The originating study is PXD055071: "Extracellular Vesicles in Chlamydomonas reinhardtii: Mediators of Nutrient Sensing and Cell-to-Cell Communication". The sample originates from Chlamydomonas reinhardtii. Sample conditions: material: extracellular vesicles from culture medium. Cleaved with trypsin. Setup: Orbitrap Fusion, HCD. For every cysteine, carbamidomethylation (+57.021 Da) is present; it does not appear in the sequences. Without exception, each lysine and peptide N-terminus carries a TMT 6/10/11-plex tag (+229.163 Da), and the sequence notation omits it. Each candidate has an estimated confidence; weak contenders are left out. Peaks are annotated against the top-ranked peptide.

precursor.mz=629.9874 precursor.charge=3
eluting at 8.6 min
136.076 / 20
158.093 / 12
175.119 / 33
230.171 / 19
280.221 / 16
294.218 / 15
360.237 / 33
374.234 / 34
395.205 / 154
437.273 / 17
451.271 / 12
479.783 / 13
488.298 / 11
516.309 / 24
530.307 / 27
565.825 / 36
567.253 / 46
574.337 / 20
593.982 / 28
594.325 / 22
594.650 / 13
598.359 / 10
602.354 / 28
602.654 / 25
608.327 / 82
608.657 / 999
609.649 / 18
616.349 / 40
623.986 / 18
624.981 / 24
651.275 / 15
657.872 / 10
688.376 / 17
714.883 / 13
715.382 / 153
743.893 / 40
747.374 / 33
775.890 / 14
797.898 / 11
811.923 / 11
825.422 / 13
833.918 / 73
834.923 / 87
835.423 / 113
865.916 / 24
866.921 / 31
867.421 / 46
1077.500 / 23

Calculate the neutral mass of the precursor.
(m/z − 1.00728) × 3 = 1886.940 Da.

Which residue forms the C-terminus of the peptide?
R, arginine.

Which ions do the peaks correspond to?
  175.119 y1+
  395.205 y3+
  294.218 b1++
  374.234 b2++
  451.271 b4++
  479.783 b5++
  530.307 b6++
  565.825 b7++
  616.349 b8++
  747.374 b10++
  775.890 b11++
  158.093 y1-NH3+
  1077.500 y11-CH4SO+
  608.657 precursor-CH4SO+++
  623.986 precursor-H2O+++
  136.076 imm. Y
  230.171 whole tag

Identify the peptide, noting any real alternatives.
1) KCPGGTATM[+15.9949]DGYR [secure, 99%]

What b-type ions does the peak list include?
b1, b2, b4, b5, b6, b7, b8, b10 and b11.

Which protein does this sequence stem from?
Mastigoneme-like protein (Q8LRM7), residues 1222 to 1234; it is shared, with other genes numbering 1.

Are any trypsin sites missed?
After K1; 1 in total.